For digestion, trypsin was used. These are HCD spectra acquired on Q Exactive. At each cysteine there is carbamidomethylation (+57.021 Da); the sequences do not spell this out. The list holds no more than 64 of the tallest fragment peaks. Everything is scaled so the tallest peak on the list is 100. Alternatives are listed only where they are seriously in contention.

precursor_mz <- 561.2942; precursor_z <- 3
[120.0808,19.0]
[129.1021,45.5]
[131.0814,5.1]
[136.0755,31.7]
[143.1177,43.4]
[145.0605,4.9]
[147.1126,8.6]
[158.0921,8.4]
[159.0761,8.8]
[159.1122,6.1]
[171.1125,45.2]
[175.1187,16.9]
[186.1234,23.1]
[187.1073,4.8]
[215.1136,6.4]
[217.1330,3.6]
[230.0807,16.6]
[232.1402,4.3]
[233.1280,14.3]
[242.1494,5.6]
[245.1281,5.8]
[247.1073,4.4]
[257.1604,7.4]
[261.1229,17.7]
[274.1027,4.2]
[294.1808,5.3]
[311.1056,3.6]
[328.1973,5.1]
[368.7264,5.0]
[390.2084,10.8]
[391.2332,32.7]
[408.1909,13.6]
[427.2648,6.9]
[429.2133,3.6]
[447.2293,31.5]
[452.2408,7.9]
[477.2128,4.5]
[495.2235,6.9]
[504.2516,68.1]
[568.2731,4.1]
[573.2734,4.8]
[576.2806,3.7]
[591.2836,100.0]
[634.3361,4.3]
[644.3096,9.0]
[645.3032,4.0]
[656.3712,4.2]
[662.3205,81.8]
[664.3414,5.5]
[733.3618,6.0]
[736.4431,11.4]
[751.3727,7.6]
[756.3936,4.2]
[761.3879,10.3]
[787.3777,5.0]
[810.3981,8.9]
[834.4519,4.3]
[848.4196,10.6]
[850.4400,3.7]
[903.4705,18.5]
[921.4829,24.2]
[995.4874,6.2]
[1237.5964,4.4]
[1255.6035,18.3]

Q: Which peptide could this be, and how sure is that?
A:
#1 VAAGKPYFSVASGGGTGR	confident, 99%

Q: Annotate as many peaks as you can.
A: 175.1187 (y1), 232.1402 (y2), 390.2084 (y4), 447.2293 (y5), 504.2516 (y6), 591.2836 (y7), 662.3205 (y8), 761.3879 (y9), 848.4196 (y10), 995.4874 (y11), 1255.6035 (y13), 171.1125 (b2), 242.1494 (b3), 427.2648 (b5), 834.4519 (b8), 921.4829 (b9), 158.0921 (y1-17), 215.1136 (y2-17), 573.2734 (y7-18), 644.3096 (y8-18), 1237.5964 (y13-18), 903.4705 (b9-18), 452.2408 (b9-18^2), 143.1177 (a2), 131.0814 (int. AS-28), 145.0605 (int. SG), 159.0761 (int. AS), 159.1122 (int. SV-28), 186.1234 (int. GK), 187.1073 (int. SV), 233.1280 (int. PY-28), 257.1604 (int. AGK), 261.1229 (int. PY), 328.1973 (int. AAGK), 408.1909 (int. PYF), 495.2235 (int. PYFS), 120.0808 (imm(F)), 136.0755 (imm(Y))

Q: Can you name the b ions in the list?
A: b2, b3, b5, b8 and b9.

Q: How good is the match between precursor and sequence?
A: Calculation gives m/z 561.2934, hence an error of +1.4 ppm.